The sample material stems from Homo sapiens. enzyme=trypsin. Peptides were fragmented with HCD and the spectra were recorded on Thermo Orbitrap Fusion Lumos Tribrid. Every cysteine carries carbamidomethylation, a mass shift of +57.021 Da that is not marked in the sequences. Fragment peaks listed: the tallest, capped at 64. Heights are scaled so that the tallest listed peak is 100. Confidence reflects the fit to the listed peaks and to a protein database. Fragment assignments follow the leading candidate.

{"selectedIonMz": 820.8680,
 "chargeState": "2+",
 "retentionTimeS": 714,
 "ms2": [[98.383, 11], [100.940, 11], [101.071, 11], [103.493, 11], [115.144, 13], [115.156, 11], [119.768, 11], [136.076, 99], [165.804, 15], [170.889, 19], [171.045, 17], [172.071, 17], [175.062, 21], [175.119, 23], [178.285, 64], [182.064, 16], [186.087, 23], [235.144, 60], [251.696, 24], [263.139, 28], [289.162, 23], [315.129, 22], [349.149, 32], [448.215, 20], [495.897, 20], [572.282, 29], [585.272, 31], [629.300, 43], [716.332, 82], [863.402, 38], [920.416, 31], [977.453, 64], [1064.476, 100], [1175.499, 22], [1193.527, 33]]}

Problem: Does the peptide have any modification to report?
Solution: No, there is none to report.

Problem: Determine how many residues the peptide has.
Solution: 16 residues in total.

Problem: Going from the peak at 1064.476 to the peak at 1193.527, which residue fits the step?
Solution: The spacing comes out at 129.051. That corresponds to glutamate (E), residue mass 129.043.

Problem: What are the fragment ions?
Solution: y1 +R 175.119; y2 +N 289.162; y5 +PGE 572.282; y6 +G 629.300; y7 +S 716.332; y8 +F 863.402; y9 +G 920.416; y10 +G 977.453; y11 +S 1064.476; y12 +E 1193.527; b2 +VY 263.139; b4 +GQ 448.215; y12-H2O 1175.499; a2 235.144; internal GQ 186.087; internal GQE 315.129; internal YGQ 349.149; immonium Q 101.071; immonium Y 136.076

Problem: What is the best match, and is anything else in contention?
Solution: VYGQESGGFSGPGENR (prob. 99%)

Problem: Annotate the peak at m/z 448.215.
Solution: You are looking at b4 at m/z 448.215, which corresponds to the first 4 residues (VYGQ), charge 1+.

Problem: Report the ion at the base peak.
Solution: m/z: 1064.476 | Ion: y11 | Description: the last 11 residues (SGGFSGPGENR), charge 1+

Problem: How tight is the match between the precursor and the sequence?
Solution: Theoretical m/z 820.8686; mass error -0.7 ppm.